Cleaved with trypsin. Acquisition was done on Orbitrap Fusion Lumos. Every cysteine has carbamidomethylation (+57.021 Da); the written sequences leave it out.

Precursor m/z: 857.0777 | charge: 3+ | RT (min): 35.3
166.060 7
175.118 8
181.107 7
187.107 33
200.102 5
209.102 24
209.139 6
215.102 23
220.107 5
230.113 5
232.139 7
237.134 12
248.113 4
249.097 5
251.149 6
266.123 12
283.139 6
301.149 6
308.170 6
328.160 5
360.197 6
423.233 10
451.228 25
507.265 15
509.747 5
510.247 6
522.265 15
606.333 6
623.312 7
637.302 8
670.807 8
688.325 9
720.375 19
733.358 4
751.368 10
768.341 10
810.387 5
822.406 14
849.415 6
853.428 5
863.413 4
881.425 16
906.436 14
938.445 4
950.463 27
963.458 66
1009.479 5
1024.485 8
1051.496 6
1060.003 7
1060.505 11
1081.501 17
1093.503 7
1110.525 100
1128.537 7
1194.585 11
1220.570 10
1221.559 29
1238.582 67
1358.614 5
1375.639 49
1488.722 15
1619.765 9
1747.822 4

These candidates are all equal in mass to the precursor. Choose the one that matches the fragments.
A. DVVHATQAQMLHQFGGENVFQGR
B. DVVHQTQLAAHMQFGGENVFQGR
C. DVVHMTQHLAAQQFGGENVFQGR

The answer is A, DVVHATQAQMLHQFGGENVFQGR.

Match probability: 0.99
Assignments: {"175.118": "y1", "181.107": "int HA-CO", "187.107": "a2", "200.102": "int QA", "209.102": "int HA", "209.139": "int VH-CO", "215.102": "b2", "230.113": "int TQ", "232.139": "y2", "237.134": "int VH", "251.149": "int LH", "266.123": "int HQ", "283.139": "int ATQ-H2O", "301.149": "int ATQ", "308.170": "int VHA", "328.160": "int QAQ", "360.197": "y3", "423.233": "a4", "451.228": "b4", "507.265": "y4", "510.247": "int QMLH", "522.265": "b5", "606.333": "y5", "623.312": "b6", "688.325": "y12++", "720.375": "y6", "733.358": "b7-H2O", "751.368": "b7", "810.387": "y14++", "822.406": "b8", "849.415": "y7", "906.436": "y8", "950.463": "b9", "963.458": "y9", "1024.485": "y18++", "1051.496": "y19-NH3++", "1060.003": "y19++", "1060.505": "y19++ M+1", "1081.501": "b10", "1093.503": "y10-NH3", "1110.525": "y10", "1128.537": "y20++", "1194.585": "b11", "1220.570": "y11-H2O", "1221.559": "y11-NH3", "1238.582": "y11", "1358.614": "y12-NH3", "1375.639": "y12", "1488.722": "y13", "1619.765": "y14", "1747.822": "y15"}